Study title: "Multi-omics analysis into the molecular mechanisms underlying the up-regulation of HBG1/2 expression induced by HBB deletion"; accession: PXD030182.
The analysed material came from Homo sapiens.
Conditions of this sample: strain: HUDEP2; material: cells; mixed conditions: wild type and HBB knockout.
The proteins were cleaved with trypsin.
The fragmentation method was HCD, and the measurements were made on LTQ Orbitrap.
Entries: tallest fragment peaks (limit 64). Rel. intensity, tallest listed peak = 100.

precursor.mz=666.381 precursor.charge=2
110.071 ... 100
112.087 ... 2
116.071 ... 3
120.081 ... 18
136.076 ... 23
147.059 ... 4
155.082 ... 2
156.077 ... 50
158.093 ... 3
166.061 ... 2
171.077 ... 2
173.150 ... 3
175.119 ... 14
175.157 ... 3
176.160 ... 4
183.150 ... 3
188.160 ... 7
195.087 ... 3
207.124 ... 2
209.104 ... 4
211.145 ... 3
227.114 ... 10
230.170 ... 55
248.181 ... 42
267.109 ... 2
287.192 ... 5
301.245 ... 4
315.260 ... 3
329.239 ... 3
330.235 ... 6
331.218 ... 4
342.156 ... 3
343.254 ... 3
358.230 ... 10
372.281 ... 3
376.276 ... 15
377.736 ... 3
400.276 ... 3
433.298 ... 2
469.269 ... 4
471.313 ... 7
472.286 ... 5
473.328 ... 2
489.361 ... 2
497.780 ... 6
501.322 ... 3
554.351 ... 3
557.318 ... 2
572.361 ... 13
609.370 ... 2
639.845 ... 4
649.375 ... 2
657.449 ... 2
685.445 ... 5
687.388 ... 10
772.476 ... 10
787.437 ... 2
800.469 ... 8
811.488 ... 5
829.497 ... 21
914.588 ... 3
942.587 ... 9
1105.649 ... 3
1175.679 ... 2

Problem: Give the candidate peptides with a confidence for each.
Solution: (tmt)-QLTLSGIYAH
Conf.: secure, 99%

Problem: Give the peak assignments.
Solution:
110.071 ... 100 immonium H
112.087 ... 2 ?
116.071 ... 3 ?
120.081 ... 18 ?
136.076 ... 23 immonium Y
147.059 ... 4 ?
155.082 ... 2 ?
156.077 ... 50 y1+
158.093 ... 3 ?
166.061 ... 2 ?
171.077 ... 2 ?
173.150 ... 3 ?
175.119 ... 14 ?
175.157 ... 3 ?
176.160 ... 4 ?
183.150 ... 3 ?
188.160 ... 7 ?
195.087 ... 3 ?
207.124 ... 2 ?
209.104 ... 4 y2-H2O+
211.145 ... 3 ?
227.114 ... 10 y2+
230.170 ... 55 tag ion
248.181 ... 42 ?
267.109 ... 2 ?
287.192 ... 5 ?
301.245 ... 4 ?
315.260 ... 3 ?
329.239 ... 3 ?
330.235 ... 6 a1+
331.218 ... 4 ?
342.156 ... 3 ?
343.254 ... 3 ?
358.230 ... 10 b1+
372.281 ... 3 ?
376.276 ... 15 ?
377.736 ... 3 ?
400.276 ... 3 ?
433.298 ... 2 ?
469.269 ... 4 ?
471.313 ... 7 b2+
472.286 ... 5 ?
473.328 ... 2 ?
489.361 ... 2 ?
497.780 ... 6 ?
501.322 ... 3 ?
554.351 ... 3 b3-H2O+
557.318 ... 2 ?
572.361 ... 13 b3+
609.370 ... 2 ?
639.845 ... 4 ?
649.375 ... 2 ?
657.449 ... 2 a4+
685.445 ... 5 b4+
687.388 ... 10 ?
772.476 ... 10 b5+
787.437 ... 2 ?
800.469 ... 8 ?
811.488 ... 5 b6-H2O+
829.497 ... 21 b6+
914.588 ... 3 a7+
942.587 ... 9 b7+
1105.649 ... 3 b8+
1175.679 ... 2 ?

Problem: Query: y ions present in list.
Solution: y1 and y2.

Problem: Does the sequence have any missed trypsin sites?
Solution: Zero.

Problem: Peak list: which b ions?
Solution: b1, b2, b3, b4, b5, b6, b7 and b8.